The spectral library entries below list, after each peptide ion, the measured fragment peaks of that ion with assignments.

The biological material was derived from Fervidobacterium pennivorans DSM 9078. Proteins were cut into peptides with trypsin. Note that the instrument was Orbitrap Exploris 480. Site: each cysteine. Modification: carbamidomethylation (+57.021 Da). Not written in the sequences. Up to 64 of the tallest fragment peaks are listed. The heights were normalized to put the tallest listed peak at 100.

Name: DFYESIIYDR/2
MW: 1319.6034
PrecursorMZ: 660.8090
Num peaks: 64
120.081 30 Imm-F
129.102 15
130.065 3
136.076 100 Imm-Y
143.118 3
155.081 4
158.093 3 y1-NH3
171.113 4
173.128 3 int SI-CO
175.087 7
175.119 39 y1
183.149 12
186.124 8
187.070 4
201.124 5 int SI
207.113 7
211.143 6
214.118 29
219.149 6
226.529 7
226.561 31
229.155 31
235.108 92 a2
249.159 4
257.162 5
263.102 35 b2
263.137 3
265.118 13 int YE-CO
267.148 4
268.165 4
273.120 4 y2-NH3
283.145 3
285.156 39
290.146 4 y2
293.113 19 int YE
294.182 3
298.176 3
343.123 3
346.170 3
362.134 9
376.223 8
380.151 7
398.249 4
401.202 9
426.166 7 b3
432.221 3
436.183 7 y3-NH3
453.209 20 y3
531.272 13
566.292 33 y4
610.297 5
642.302 4
679.379 17 y5
759.866 14
760.368 15
766.408 68 y6
832.434 4
837.908 4
838.429 4
877.443 9 y7-H2O
878.435 5
895.452 55 y7
902.927 3
1058.512 47 y8
Confidence in the match: almost certain

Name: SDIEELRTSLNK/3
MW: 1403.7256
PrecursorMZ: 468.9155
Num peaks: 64
120.081 49
129.102 100 y1-H2O
130.066 11
130.086 24 y1-NH3
131.081 13 y2^2+
136.076 36
147.113 34 y1
157.061 45
157.133 10
159.092 21
175.071 31 a2
175.119 18
183.113 7
183.149 7
185.165 19
186.123 9
187.144 17
197.128 9
199.108 8
201.123 77
203.066 26 b2
215.139 26
223.108 12
226.119 20
226.552 10
229.118 18
237.123 35
243.133 13
244.130 9 y2-NH3
261.156 16 y2
265.118 10
342.202 7
416.258 7 y7^2+
417.216 7
447.231 9
460.290 14
480.777 13 y8^2+
536.295 7 y9-H2O^2+
536.791 8 y9-NH3^2+
545.298 31 y9^2+
573.374 13
599.388 14
600.386 16
601.840 20 y10^2+
659.354 8 y11^2+
671.420 27
677.289 7
688.385 8
762.396 7
801.445 7
814.456 7
815.433 7
829.440 9
831.512 6 y7
832.435 6
833.434 20
942.525 8 y8-H2O
943.504 15
944.483 15
960.542 11 y8
961.529 8
1056.562 7
1057.559 10
1089.594 10 y9
Confidence in the match: almost certain